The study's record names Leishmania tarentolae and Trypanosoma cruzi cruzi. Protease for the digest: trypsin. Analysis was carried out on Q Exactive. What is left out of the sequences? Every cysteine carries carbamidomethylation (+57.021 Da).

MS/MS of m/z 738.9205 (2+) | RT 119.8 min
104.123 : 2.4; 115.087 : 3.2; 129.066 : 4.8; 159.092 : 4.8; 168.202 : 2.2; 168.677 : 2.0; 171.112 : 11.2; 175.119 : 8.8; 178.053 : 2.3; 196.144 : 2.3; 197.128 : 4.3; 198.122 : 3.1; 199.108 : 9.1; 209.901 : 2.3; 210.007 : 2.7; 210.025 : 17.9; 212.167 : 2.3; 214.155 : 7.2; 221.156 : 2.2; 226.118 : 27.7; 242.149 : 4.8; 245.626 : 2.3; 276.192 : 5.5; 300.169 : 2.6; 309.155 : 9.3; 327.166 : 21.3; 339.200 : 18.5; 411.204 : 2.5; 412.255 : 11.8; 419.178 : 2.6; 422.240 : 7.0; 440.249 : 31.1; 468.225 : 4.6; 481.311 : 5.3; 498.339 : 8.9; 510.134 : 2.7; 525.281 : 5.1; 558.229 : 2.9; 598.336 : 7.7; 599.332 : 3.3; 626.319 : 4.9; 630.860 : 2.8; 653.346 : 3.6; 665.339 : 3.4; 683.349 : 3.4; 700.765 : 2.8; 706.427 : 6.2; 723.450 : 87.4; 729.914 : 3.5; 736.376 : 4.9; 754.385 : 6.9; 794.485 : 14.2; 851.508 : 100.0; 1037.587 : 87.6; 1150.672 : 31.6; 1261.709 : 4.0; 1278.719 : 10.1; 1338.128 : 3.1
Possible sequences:
#1 TPQLWGAPGAPIIR | firm, 99%
Theoretical neutral mass: 1475.8249 Da
Backbone bonds with an ion: 8 of 13
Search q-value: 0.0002
Residues whose order the peaks leave open: T1-P2, P8-A10, P11-I13
Assignments: 175.119 is y1 | 498.339 is y4 | 723.450 is y7 | 794.485 is y8 | 851.508 is y9 | 1037.587 is y10 | 1150.672 is y11 | 1278.719 is y12 | 199.108 is b2 | 327.166 is b3 | 440.249 is b4 | 683.349 is b6 | 754.385 is b7 | 481.311 is y4-17 | 706.427 is y7-17 | 1261.709 is y12-17 | 309.155 is b3-18 | 422.240 is b4-18 | 665.339 is b6-18 | 736.376 is b7-18 | 171.112 is a2 | 412.255 is a4 | 729.914 is p-18^2 | 129.066 is internal GA | 198.122 is internal PQ-28 | 214.155 is internal QL-28 | 226.118 is internal PQ | 242.149 is internal QL | 300.169 is internal LW | 339.200 is internal PQL | 525.281 is internal PQLW | 159.092 is Imm-W